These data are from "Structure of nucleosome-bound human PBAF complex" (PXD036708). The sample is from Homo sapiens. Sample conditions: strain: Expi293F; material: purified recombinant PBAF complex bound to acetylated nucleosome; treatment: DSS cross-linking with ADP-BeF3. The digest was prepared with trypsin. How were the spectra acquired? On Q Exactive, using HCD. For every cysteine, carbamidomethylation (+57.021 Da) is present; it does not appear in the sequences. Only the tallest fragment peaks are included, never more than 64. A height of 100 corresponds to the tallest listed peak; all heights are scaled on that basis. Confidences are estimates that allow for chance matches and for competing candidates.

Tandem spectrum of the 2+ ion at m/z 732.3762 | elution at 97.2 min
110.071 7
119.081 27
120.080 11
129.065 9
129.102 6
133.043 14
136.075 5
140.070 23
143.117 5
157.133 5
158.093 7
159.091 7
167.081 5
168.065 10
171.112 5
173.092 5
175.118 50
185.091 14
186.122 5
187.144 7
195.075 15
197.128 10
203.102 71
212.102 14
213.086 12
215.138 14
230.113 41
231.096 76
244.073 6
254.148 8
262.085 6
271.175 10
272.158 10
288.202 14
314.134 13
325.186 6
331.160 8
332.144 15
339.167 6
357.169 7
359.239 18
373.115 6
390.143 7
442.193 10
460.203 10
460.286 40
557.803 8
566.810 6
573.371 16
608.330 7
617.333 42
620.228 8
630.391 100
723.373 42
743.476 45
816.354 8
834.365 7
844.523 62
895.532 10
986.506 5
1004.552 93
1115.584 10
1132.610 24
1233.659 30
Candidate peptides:
  TETQCTLGLTALR | 0.99
Modifications: only the fixed ones | Molecular formula: C60H106N18O22S | Calculated monoisotopic mass: 1462.7450 Da | Precursor error: -4.9 ppm | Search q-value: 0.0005 | From protein: PHD finger protein 10 (PHF10, Q8WUB8) | Position in protein: 130-142 | Organism: Homo sapiens | Peptide ends: one end was not made by the enzyme
Ions assigned:
mz,ion
175.12,y(1)
288.20,y(2)
359.24,y(3)
460.29,y(4)
573.37,y(5)
630.39,y(6)
743.48,y(7)
844.52,y(8)
1004.55,y(9)
1132.61,y(10)
566.81,y(10)^2
1233.66,y(11)
617.33,y(11)^2
231.10,b(2)
332.14,b(3)
460.20,b(4)
620.23,b(5)
834.37,b(7)
158.09,y(1)-NH3
271.18,y(2)-NH3
1115.58,y(10)-NH3
557.80,y(10)-H2O^2
608.33,y(11)-H2O^2
213.09,b(2)-H2O
314.13,b(3)-H2O
442.19,b(4)-H2O
816.35,b(7)-H2O
203.10,a(2)
723.37,precursor-H2O^2
143.12,int(LG-CO)
171.11,int(LG)
173.09,int(TA)
187.14,int(TL-CO)
197.13,int(TL-H2O)
212.10,int(TQ-H2O)
215.14,int(TL)
230.11,int(TQ)
244.07,int(CT-H2O)
254.15,int(TLG-H2O)
262.09,int(CT)
272.16,int(TLG)
390.14,int(TQC)
133.04,immonium C(cam)